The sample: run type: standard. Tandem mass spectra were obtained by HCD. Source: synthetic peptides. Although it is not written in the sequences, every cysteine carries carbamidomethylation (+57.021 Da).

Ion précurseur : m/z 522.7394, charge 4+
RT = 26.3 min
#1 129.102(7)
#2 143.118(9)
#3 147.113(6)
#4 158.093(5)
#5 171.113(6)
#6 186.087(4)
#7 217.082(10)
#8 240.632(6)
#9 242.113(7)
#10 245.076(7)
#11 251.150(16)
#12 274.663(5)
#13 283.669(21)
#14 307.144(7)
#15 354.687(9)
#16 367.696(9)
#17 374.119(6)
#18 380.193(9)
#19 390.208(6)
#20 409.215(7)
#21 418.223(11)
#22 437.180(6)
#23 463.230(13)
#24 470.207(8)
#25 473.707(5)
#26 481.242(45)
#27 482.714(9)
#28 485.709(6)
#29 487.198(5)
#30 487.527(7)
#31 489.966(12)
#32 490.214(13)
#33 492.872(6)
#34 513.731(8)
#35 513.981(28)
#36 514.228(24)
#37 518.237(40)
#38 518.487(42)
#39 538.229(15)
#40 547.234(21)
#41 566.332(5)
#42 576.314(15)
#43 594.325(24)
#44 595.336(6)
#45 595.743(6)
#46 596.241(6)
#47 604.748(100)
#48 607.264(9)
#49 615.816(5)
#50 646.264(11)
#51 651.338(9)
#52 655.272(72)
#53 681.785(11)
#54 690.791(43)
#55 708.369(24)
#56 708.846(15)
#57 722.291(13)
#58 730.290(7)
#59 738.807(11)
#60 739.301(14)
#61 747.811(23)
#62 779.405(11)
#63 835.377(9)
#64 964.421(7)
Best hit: IHETINATDEEIDHYCK (0.99)
Calculated mass: 2086.9266 Da | Share of listed intensity explained: 75% | Cleavages seen: 15 of 16 | Order not shown by the fragments: I1-H2
Fragment matches: 604.748 = y(9)++; 655.272 = y(10)++; 481.242 = b(4)+; 690.791 = y(11)++; 518.487 = p-NH3++++; 518.237 = p-H2O++++; 594.325 = b(5)+; 708.369 = b(6)+; 747.811 = y(12)++; 547.234 = y(8)++; 251.150 = b(2)+; 576.314 = b(5)-H2O+; 538.229 = y(8)-H2O++; 739.301 = y(12)-NH3++; 722.291 = y(5)+; 463.230 = b(4)-H2O+; 779.405 = b(7)+; 681.785 = y(11)-H2O++; 738.807 = y(12)-H2O++; 646.264 = y(10)-H2O++; 217.082 = int. TD; 835.377 = y(6)+; 482.714 = y(7)++; 354.687 = b(6)++; 380.193 = b(3)+; 607.264 = y(4)+; 470.207 = y(3)+; 129.102 = y(1)-H2O+; 307.144 = y(2)+; 964.421 = y(7)+; 245.076 = int. DE; 437.180 = y(10)+++; 596.241 = y(9)-NH3++; 147.113 = y(1)+; 374.119 = int. DEE; 595.743 = y(9)-H2O++; 390.208 = b(7)++; 566.332 = a(5)+; 473.707 = y(7)-H2O++; 158.093 = int. NA-CO; 186.087 = int. NA